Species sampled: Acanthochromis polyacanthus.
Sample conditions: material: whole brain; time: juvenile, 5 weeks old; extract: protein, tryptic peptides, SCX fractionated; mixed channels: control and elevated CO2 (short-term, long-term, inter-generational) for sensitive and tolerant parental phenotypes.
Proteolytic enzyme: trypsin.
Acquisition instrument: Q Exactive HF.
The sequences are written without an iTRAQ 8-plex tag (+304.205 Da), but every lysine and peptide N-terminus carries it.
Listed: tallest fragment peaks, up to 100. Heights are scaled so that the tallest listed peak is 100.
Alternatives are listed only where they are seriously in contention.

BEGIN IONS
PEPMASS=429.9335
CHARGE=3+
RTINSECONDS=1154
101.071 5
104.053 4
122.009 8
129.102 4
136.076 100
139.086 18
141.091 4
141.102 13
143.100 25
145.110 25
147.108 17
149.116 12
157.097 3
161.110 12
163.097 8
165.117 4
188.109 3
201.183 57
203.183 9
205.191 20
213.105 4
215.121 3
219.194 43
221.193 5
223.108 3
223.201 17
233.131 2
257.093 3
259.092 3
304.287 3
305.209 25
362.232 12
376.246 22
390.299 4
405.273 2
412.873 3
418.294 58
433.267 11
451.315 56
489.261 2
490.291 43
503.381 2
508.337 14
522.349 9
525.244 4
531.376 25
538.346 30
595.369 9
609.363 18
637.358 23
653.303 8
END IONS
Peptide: GAGFLSK, probability 98%
PTMs: only the fixed ones; Molecular formula: C45[13C]14H98N14[15N]2O15; Matched intensity: 27%; Bond coverage: 6 of 6; Neutral mass: 1286.779 Da; Order taken from the database: none
Interpreted peaks: 305.209 tag ion; 362.232 b1; 405.273 a2; 433.267 b2; 451.315 y1; 490.291 b3; 538.346 y2; 609.363 a4; 637.358 b4